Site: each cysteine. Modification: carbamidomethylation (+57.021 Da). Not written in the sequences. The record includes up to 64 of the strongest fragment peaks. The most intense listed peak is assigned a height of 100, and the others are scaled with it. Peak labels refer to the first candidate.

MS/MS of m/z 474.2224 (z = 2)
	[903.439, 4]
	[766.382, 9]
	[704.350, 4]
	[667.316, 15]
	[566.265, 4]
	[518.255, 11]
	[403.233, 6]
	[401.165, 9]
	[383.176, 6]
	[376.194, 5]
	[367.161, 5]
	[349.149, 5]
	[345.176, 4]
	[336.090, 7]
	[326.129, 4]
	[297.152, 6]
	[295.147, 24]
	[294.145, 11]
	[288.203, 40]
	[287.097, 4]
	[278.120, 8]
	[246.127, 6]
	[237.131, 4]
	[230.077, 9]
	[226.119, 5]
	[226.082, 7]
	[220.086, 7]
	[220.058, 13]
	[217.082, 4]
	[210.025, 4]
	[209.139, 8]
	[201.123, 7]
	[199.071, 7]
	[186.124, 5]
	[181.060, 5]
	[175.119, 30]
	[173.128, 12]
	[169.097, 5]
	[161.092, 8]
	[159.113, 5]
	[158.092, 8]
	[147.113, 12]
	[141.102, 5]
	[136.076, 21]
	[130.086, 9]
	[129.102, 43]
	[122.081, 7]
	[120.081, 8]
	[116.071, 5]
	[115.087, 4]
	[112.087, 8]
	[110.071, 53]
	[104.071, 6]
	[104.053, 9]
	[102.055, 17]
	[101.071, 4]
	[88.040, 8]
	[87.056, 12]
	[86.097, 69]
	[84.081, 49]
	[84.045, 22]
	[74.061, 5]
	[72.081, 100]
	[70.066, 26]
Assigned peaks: y1 +R = 175.119, y2 +L = 288.203, y3 +D = 403.233, y4 +D = 518.255, y6 +SV = 704.350, y1-NH3 = 158.092, b2-H2O = 226.082, a1 = 102.055, Imm-V = 72.081, Imm-E-H2O = 84.045, Imm-L/I = 86.097, Imm-N = 87.056, Imm-D = 88.040, Imm-R-NH3 = 112.087
Best candidate: ENSVDDLR - 0.90
Molecular formula: C37H62N12O17; Monoisotopic mass: 946.4356 Da; Explained intensity: 40%

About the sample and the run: Species of origin: Plasmodium falciparum 3D7. Digest: trypsin. Setup: Q Exactive HF, HCD.